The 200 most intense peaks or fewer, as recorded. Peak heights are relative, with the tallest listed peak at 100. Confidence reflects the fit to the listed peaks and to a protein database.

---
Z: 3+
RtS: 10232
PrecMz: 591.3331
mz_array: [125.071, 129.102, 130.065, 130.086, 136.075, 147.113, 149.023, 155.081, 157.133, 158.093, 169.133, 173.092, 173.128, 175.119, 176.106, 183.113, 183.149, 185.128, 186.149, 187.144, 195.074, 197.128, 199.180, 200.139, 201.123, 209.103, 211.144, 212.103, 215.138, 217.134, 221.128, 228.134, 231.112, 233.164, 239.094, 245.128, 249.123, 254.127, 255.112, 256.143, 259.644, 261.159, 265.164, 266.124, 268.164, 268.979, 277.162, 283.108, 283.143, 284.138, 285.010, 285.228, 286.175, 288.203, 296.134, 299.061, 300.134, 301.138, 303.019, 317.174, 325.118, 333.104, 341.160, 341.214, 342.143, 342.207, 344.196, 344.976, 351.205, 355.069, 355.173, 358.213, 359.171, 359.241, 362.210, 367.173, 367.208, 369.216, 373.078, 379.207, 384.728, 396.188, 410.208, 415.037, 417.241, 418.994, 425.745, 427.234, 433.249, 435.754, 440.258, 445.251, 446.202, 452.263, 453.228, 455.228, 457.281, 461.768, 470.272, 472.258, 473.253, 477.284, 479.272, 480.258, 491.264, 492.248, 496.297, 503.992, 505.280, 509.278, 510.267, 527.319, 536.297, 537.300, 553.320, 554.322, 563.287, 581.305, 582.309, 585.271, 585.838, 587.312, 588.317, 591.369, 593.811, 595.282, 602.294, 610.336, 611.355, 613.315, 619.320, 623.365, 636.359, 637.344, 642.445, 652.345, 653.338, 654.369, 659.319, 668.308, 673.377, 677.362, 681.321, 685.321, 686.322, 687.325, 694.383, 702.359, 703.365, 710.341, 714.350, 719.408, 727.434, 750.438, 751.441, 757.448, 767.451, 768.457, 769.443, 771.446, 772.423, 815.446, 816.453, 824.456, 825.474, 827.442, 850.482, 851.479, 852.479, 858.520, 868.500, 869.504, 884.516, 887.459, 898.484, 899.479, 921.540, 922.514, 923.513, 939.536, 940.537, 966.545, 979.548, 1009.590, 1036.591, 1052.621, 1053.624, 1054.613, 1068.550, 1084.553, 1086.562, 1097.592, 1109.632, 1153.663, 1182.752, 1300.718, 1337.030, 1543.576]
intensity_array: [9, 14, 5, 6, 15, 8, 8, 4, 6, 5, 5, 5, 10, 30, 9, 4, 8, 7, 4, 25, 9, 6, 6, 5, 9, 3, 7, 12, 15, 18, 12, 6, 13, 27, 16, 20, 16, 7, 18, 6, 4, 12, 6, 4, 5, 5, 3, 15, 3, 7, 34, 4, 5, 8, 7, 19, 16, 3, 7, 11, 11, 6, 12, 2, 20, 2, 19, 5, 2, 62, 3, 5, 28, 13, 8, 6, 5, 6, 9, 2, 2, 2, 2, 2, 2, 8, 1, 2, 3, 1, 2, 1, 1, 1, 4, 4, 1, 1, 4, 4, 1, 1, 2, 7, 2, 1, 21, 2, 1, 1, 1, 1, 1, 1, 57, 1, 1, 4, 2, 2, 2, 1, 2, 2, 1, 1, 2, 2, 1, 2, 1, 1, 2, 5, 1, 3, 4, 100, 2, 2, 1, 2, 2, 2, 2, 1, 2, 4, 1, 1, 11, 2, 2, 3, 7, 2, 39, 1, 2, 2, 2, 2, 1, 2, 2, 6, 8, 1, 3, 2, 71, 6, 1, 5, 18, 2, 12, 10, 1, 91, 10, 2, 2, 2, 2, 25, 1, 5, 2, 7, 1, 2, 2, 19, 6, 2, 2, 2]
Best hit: NPFIFTIATLTGHAIR (secure)
Modifications: none; Precursor error: -0.3 ppm; Cleavages seen: 14 of 15; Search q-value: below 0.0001; Order not shown by the fragments: N1-P2
Assigned peaks: int. AT-H2O (155.081), int. IA-CO (157.133), y1-NH3 (158.093), int. AT (173.092), y1 (175.119), int. IA (185.128), int. TI-CO (187.144), b2-NH3 (195.074), int. TI-H2O (197.128), int. HA (209.103), b2 (212.103), int. TI (215.138), int. PF-CO (217.134), int. FT-CO (221.128), int. FT-H2O (231.112), int. FI-CO (233.164), int. PF (245.128), int. FT (249.123), int. FI (261.159), int. GHA (266.124), int. TIA-H2O (268.164), y5++ (277.162), int. TIA (286.175), y2 (288.203), int. TGH (296.134), b3-H2O (341.160), b3-NH3 (342.143), int. IFT-H2O (344.196), int. PFI (358.213), b3 (359.171), y3 (359.241), int. IFT (362.210), int. TGHA (367.173), int. GHAI (379.207), y8-H2O++ (425.745), b4-NH3 (455.228), y9++ (470.272), b4 (472.258), y4-NH3 (479.272), y4 (496.297), int. PFIF (505.280), int. FIFT (509.278), y5-NH3 (536.297), y5-NH3 isotope (537.300), y5 (553.320), y5 isotope (554.322), b5-NH3 (602.294), b5 (619.320), y6-H2O (636.359), y6-NH3 (637.344), y6 (654.369), b6-H2O (702.359), b6-H2O isotope (703.365), int. PFIFTI (719.408), y7 (767.451), y7 isotope (768.457), b7-H2O (815.446), b7-H2O isotope (816.453), y8-H2O (850.482), y8-H2O isotope (851.479), y8 (868.500), y8 isotope (869.504), b8-NH3 (887.459), y9-NH3 (922.514), y9-NH3 isotope (923.513), y9 (939.536), y9 isotope (940.537), y10 (1052.621), y10 isotope (1053.624), y11 (1153.663)

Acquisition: The sample derives from Schistosoma mansoni. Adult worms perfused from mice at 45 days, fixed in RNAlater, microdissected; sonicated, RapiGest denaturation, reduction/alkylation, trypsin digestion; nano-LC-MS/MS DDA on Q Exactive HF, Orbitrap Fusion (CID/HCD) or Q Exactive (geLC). Recorded for this sample: material: male head; time: adult, 45 days after mouse infection; sex: male. The proteins were cleaved with trypsin.